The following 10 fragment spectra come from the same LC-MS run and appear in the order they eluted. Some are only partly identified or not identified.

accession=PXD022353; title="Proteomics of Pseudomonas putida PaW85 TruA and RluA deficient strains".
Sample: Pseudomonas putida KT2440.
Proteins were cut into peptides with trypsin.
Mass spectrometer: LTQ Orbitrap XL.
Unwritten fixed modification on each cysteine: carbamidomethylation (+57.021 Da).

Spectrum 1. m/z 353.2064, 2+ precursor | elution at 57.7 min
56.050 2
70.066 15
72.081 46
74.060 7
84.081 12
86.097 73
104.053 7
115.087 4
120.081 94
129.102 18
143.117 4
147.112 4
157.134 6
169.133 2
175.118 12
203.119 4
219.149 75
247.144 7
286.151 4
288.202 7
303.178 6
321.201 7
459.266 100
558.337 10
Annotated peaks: 72.081: immonium V; 120.081: immonium F; 175.118: y1; 219.149: a2; 247.144: b2; 286.151: b3-H2O; 303.178: y3; 459.266: y5; 558.337: y6
Possible peptides:
1) FVGVAGR, 0.70

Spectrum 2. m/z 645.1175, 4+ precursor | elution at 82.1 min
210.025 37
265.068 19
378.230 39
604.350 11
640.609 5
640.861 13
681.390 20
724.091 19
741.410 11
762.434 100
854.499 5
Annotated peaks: none
Possible peptides: unknown

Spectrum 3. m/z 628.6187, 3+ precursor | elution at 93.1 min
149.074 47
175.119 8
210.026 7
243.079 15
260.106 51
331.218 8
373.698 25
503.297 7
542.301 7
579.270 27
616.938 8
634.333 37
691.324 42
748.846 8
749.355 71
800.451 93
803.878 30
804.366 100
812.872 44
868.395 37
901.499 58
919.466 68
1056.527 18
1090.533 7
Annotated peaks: 175.119: y1; 243.079: b2-NH3; 260.106: b2; 503.297: y5; 634.333: y6; 691.324: y13²⁺; 748.846: y14²⁺; 749.355: y7; 803.878: y15-H2O²⁺; 804.366: y15-NH3²⁺; 812.872: y15²⁺; 868.395: y16-NH3²⁺; 919.466: y9; 1056.527: y10
Possible peptides:
1) MQQDSHTHGIDMSALGR, 0.70
2) MQNESHTHGIDMSALGR, 0.25
3) MQQESHSHGIDMSALGR, 0.05
More than one sequence is compatible with the scan.

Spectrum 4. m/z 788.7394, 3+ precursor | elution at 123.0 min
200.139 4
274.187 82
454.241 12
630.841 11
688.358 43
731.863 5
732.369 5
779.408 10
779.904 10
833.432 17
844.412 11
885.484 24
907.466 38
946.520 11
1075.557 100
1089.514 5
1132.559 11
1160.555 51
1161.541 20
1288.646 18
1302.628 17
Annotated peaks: none
Possible peptides: no peptide assigned

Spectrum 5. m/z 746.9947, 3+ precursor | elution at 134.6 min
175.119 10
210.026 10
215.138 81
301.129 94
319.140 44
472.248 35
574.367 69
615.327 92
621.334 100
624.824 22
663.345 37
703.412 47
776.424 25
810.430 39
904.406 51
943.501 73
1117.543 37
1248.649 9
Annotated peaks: none
Possible peptides: no confident match

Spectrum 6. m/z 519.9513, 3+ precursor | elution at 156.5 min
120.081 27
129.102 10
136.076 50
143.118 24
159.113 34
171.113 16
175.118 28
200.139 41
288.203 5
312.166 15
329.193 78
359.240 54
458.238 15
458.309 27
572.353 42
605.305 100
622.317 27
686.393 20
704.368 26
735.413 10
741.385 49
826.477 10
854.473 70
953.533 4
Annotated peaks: 120.081: immonium F; 143.118: a2; 171.113: b2; 175.118: y1; 312.166: y3-NH3; 329.193: y3; 458.238: y4; 605.305: y5; 704.368: y6; 741.385: b7; 826.477: a8; 854.473: b8; 953.533: b9
Possible peptides:
1) LGDRDLALVFEPGR, 0.60
2) VGERDLALVFEPGR, 0.35
More than one sequence is compatible with the scan.

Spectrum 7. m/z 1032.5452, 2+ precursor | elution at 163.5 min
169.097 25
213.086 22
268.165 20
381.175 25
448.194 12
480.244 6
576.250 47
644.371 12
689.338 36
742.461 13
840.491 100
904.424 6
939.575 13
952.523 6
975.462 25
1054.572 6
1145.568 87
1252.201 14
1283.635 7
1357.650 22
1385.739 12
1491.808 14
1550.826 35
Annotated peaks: 268.165: PAV internal; 644.371: y5; 840.491: y7; 939.575: y8; 1054.572: y9; 1283.635: y11; 1550.826: y14
Possible peptides:
1) EQQKPAVNDDVPVLQQQK, 0.90

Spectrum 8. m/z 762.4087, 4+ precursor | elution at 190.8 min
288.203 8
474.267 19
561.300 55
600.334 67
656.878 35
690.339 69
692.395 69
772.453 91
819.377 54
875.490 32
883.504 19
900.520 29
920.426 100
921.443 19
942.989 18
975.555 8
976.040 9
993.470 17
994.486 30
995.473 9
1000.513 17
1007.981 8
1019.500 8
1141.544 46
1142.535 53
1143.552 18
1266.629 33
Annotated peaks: none
Possible peptides: unidentified
A peptide near this m/z would explain some peaks: GTLELNVHSSVEVTEESGELR, 3+, precursor 762.38. Ions: 288.203: y2; 474.267: y4; 561.300: y5; 690.339: y6; 920.426: y8; 1019.500: y9; 1266.629: b12

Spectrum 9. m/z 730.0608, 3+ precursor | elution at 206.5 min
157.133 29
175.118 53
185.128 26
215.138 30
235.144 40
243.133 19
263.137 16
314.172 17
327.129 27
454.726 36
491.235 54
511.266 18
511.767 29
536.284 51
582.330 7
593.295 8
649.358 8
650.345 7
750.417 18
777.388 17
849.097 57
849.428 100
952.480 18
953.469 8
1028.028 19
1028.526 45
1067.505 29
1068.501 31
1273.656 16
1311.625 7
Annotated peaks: none
Possible peptides: not identified

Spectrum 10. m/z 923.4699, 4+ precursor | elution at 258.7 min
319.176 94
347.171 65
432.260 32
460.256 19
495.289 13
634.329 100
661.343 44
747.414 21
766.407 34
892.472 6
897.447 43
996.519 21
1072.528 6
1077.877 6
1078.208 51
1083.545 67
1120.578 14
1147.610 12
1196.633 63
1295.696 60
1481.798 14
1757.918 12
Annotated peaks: 319.176: a4; 347.171: b4; 432.260: a5; 460.256: b5; 495.289: y4; 766.407: y7; 897.447: y8; 996.519: y9; 1077.877: y30³⁺; 1083.545: y10; 1120.578: b12; 1196.633: y11; 1295.696: y12; 1481.798: y14; 1757.918: y16
Possible peptides:
1) AAGFIPLAHGGQPWQDSTVFESVVLSVMGVDGYKK, 0.90